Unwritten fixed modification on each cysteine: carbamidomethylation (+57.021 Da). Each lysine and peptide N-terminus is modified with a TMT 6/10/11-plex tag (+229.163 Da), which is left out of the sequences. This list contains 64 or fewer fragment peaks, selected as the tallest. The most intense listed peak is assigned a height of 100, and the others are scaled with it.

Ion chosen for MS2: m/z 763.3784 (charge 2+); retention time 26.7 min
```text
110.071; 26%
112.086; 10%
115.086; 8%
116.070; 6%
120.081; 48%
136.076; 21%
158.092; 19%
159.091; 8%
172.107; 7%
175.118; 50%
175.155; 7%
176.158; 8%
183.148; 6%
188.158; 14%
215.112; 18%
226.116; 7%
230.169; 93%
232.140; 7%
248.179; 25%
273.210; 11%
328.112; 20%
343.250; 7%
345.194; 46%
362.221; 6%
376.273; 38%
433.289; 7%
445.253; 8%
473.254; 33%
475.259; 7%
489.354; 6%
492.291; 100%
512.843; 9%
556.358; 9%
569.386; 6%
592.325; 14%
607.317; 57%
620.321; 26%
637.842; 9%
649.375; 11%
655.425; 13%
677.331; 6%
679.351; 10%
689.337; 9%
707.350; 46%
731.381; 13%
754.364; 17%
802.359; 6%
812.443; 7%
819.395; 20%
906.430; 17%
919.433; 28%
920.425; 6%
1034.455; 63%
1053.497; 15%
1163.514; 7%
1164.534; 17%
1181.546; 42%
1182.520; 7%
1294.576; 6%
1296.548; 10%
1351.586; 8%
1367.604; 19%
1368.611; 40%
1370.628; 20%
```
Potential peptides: {"DQFSPDDFLGR": "99%"}
Mods: only the fixed ones
Theoretical neutral mass: 1524.7412 Da
Error: +0.7 ppm
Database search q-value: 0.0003
Neutral mass: 1524.742 Da
Residues whose order the peaks leave open: P5-D6, F8-L9
Marked peaks: 112.086 -> R-NH3 immonium; 120.081 -> F immonium; 158.092 -> y1-NH3; 175.118 -> y1; 215.112 -> y2-NH3; 230.169 -> intact tag; 232.140 -> y2; 328.112 -> internal-PDD; 345.194 -> b1; 473.254 -> b2; 475.259 -> y4-NH3; 492.291 -> y4; 592.325 -> a3; 607.317 -> y5; 620.321 -> b3; 689.337 -> b4-H2O; 707.350 -> b4; 754.364 -> prec-H2O²⁺; 819.395 -> y7; 906.430 -> y8; 919.433 -> b6; 1034.455 -> b7; 1053.497 -> y9; 1163.514 -> b8-H2O; 1164.534 -> y10-NH3

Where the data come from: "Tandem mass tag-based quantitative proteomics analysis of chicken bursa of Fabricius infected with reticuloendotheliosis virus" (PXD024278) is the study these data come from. Sample organism: Gallus gallus. Sample details: strain: specific-pathogen-free chicken; material: bursa of Fabricius; fraction: 5. Enzyme used for proteolysis: trypsin. Spectra were acquired by HCD fragmentation; the instrument was Q Exactive Plus.